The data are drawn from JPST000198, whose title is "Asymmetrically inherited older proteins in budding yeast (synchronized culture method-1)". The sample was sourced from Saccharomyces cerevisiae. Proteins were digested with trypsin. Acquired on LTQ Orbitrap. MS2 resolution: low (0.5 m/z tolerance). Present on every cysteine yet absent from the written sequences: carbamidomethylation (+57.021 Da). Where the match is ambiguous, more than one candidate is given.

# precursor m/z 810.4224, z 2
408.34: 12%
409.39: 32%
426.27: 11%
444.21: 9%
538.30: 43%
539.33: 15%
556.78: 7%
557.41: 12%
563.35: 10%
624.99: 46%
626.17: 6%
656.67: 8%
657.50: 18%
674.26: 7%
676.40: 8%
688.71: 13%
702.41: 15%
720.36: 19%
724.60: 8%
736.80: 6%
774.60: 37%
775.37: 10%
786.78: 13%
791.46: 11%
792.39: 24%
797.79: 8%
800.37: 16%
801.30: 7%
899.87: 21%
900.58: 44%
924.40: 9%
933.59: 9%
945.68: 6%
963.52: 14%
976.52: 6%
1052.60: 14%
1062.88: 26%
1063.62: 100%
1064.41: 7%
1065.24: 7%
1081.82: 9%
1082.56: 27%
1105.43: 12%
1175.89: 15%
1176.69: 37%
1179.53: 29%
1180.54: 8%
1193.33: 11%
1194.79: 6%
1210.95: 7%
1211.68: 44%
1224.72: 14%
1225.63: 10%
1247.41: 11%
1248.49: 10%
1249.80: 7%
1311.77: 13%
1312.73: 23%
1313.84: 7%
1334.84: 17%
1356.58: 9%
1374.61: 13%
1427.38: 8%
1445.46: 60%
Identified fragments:
426.27: b5-H2O
444.21: b5
557.41: b6
657.50: y5
702.41: b7-H2O
720.36: b7
724.60: y12^2
900.58: y7
945.68: b9-H2O
963.52: b9
1063.62: y8
1176.69: y9
1334.84: y11
Assignment: TAISAIYNELEYAR[+6.0201] (confidence 99%)
Modified residues: a heavy SILAC label on R14; Formula: C66[13C]6H112N18O24; Calculated monoisotopic mass: 1618.8298 Da; Precursor error: +0.3 ppm; Explained intensity: 28%; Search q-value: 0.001; From protein: Sterol 3-beta-glucosyltransferase (ATG26, Q06321); Location: 1150-1163; Neutral mass: 1618.830 Da; Order taken from the database: T1-A2, S4-A5, N8-E9, L10-R14